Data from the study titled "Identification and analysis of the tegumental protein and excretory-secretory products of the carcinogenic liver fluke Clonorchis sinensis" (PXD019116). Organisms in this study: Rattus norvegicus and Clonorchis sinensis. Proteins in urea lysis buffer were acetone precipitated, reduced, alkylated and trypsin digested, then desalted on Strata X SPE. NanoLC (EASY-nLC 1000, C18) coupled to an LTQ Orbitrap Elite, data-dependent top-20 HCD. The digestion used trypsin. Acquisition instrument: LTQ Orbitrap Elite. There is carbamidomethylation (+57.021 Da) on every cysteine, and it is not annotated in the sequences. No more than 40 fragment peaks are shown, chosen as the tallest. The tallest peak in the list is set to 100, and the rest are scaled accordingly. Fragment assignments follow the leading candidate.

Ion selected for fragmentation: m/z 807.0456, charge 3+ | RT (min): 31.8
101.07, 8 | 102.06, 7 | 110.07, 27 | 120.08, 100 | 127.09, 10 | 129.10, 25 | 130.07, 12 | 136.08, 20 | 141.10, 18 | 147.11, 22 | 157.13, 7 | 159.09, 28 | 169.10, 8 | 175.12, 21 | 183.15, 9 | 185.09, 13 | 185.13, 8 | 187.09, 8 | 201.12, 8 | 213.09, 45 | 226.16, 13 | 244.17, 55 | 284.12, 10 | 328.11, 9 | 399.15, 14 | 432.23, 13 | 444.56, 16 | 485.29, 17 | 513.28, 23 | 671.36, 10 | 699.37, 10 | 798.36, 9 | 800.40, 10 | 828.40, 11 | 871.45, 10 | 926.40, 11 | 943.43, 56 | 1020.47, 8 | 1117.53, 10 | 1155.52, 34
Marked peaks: 147.11 y1 | 244.17 y2 | 432.23 y4 | 1020.47 y10 | 1117.53 y11 | 513.28 b5 | 699.37 b6 | 828.40 b7 | 943.43 b8 | 1155.52 b10 | 129.10 y1-H2O | 226.16 y2-H2O | 926.40 b8-NH3 | 485.29 a5 | 141.10 int PA-CO | 169.10 int PA | 185.09 int DP-CO | 201.12 int SI | 213.09 int DP | 328.11 int DPD | 399.15 int PADD | 102.06 Imm-E | 120.08 Imm-F | 159.09 Imm-W
Suggested sequence: REGAVWEDPDFPADDSSIGMPK (probable, 90%)
PTMs: none; Molecular formula: C105H155N27O37S; Mass error: +14.5 ppm; Intensity explained: 74%; Precursor neutral mass: 2418.115 Da